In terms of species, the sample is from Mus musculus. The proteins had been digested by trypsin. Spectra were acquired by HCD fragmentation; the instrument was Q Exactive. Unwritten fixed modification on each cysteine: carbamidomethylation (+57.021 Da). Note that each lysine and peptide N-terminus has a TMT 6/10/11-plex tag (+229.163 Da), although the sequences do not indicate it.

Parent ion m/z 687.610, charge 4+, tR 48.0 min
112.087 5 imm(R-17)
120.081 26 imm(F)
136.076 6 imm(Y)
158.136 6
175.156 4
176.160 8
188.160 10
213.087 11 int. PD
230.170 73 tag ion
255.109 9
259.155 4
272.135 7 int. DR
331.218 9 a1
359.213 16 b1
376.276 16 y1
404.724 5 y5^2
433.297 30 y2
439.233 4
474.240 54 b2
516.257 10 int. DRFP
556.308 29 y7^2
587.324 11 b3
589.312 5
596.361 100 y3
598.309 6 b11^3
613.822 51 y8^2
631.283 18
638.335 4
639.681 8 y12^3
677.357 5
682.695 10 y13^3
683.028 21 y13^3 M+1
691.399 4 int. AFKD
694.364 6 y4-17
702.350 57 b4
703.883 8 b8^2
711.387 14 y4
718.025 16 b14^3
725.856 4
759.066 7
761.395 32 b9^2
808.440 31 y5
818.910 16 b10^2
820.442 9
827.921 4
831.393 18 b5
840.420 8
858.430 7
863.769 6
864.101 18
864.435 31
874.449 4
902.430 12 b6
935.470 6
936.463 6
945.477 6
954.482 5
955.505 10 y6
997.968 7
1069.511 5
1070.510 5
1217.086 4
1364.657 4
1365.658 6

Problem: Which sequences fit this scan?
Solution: EDLDEAFKDDRFPDYGK
Est. probability: 99%

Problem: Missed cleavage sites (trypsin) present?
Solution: Missed cleavage count: 2; located after K8 and R11.